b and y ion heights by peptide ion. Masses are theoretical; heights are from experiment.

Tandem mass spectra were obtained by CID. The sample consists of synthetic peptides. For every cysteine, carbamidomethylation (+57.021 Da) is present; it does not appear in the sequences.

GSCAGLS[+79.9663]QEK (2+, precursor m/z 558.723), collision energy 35
276.1554;14 = y2, 305.0914;12 = b3
342.6518;4 = y5++, 371.1626;2 = y6++
376.1285;30 = b4, 404.2140;10 = y3
406.6811;2 = y7++, 433.1500;11 = b5
486.6964;100 = y8++, 530.2125;35 = y9++
546.2341;32 = b6, 571.2123;47 = y4
684.2964;12 = y5, 713.2324;3 = b7
741.3179;75 = y6, 812.3550;46 = y7
841.2910;9 = b8, 970.3336;11 = b9
972.3856;2 = y8

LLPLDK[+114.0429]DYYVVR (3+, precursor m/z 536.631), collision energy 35
227.1754;7 = b2, 373.2558;2 = y3
437.3122;1 = b4, 455.2556;2 = b7++
528.7773;2 = y7++, 618.3190;1 = b9++
691.3591;100 = y10++, 699.3824;2 = y5
747.9012;1 = y11++

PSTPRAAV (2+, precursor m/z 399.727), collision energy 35
118.0863;6 = y1, 185.0921;29 = b2
189.1234;4 = y2, 257.1608;10 = y5++
270.1505;2 = b5++, 286.1397;10 = b3
307.6847;4 = y6++, 341.1876;38 = b7++
383.1925;2 = b4, 416.2616;4 = y4
513.3143;100 = y5, 610.3307;4 = b6
614.3621;83 = y6, 681.3679;23 = b7
701.3940;50 = y7

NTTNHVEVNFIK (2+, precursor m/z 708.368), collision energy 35
216.0979;6 = b2, 260.1969;14 = y2
317.1456;2 = b3, 334.1616;1 = b6++
375.2133;5 = y6++, 407.2653;16 = y3
431.1885;2 = b4, 493.2769;31 = y8++
505.2385;14 = b9++, 521.3082;40 = y4
550.2984;34 = y9++, 568.2474;35 = b5
578.7727;41 = b10++, 600.8222;90 = y10++
620.3766;49 = y5, 635.3148;5 = b11++
651.3461;56 = y11++, 667.3158;44 = b6
749.4192;98 = y6, 796.3584;34 = b7
848.4876;100 = y7, 895.4268;34 = b8
985.5466;70 = y8, 1009.4697;32 = b9
1099.5895;40 = y9, 1156.5382;54 = b10
1200.6372;25 = y10, 1269.6222;41 = b11

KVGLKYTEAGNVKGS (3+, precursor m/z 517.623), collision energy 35
163.0713;2 = y2, 228.1707;3 = b2
291.1663;6 = y3, 316.6718;1 = y7++
345.2209;1 = b6++, 381.1931;6 = y8++
390.2347;3 = y4, 395.7447;3 = b7++
398.2762;6 = b4, 431.7169;3 = y9++
460.2660;4 = b8++, 495.7846;11 = b9++
504.2776;11 = y5, 526.3712;4 = b5
561.2991;21 = y6, 577.2960;5 = y11++
581.3168;4 = b11++, 630.8510;23 = b12++
632.3362;24 = y7, 633.8381;8 = y12++
662.3488;67 = y13++, 689.4344;4 = b6
694.8984;9 = b13++, 711.8830;100 = y14++
723.4092;16 = b14++, 761.3788;7 = y8
790.4822;2 = b7, 862.4265;5 = y9
919.5247;2 = b8, 1025.4899;3 = y10

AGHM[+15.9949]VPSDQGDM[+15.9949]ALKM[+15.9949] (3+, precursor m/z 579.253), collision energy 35
166.0532;5 = y1, 266.1248;1 = b3
294.1482;52 = y2, 305.1443;2 = b6++
313.1560;8 = y5++, 348.6603;3 = b7++
370.6695;7 = y6++, 399.1802;9 = y7++
406.1738;16 = b8++, 407.2323;16 = y3
413.1602;8 = b4, 463.2095;18 = y8++
470.2031;39 = b9++, 478.2694;24 = y4
498.7138;18 = b10++, 512.2286;53 = b5
520.7230;11 = y9++, 556.2273;27 = b11++
564.2390;15 = y10++, 609.2814;4 = b6
612.7654;46 = y11++, 625.3048;19 = y5
629.7450;14 = b12++, 662.2996;4 = y12++
665.2635;38 = b13++, 696.3134;10 = b7
721.8056;100 = b14++, 735.8173;3 = y13++
740.3317;16 = y6, 785.8531;46 = b15++
797.3532;36 = y7, 811.3403;19 = b8
925.4117;5 = y8, 939.3989;7 = b9
996.4203;2 = b10, 1111.4473;2 = b11
1329.5198;1 = b13, 1442.6039;2 = b14